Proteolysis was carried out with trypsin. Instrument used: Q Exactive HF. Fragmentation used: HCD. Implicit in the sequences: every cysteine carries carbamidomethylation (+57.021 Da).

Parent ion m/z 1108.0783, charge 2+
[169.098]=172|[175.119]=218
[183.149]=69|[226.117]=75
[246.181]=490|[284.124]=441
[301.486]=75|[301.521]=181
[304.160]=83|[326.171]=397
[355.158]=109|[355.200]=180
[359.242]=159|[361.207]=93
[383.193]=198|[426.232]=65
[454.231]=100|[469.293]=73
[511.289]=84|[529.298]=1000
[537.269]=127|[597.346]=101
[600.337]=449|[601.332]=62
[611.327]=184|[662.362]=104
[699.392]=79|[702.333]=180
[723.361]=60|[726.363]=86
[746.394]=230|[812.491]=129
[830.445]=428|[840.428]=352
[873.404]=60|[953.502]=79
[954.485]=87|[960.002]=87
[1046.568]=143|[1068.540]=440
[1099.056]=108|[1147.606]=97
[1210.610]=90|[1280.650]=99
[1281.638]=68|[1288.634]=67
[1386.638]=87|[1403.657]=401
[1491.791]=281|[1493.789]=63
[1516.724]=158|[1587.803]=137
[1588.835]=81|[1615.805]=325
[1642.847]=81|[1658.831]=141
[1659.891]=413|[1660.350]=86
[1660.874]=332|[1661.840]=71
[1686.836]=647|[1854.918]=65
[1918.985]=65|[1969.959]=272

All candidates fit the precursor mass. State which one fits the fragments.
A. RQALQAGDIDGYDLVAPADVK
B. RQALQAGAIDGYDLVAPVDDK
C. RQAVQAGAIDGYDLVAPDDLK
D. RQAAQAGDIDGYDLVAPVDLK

A, that is, RQALQAGDIDGYDLVAPADVK. b and y ions matched: 20 for A, 3 for B, 0 for C and 1 for D.

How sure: confident
Interpreted peaks: 169.10 internal AP, 246.18 y2, 284.12 internal PAD, 355.16 internal APAD, 361.21 y3, 383.19 internal PADV, 469.29 b4, 511.29 y5-18, 529.30 y5, 537.27 y10-17^2, 597.35 b5, 600.34 y6, 699.39 y7, 702.33 b13^2, 812.49 y8, 840.43 b8, 953.50 b9, 1068.54 b10, 1099.06 precursor-18^2, 1147.61 y11, 1288.63 b12, 1386.64 b13-17, 1403.66 b13, 1516.72 b14, 1587.80 a15, 1615.81 b15, 1686.84 b16, 1854.92 b18, 1969.96 b19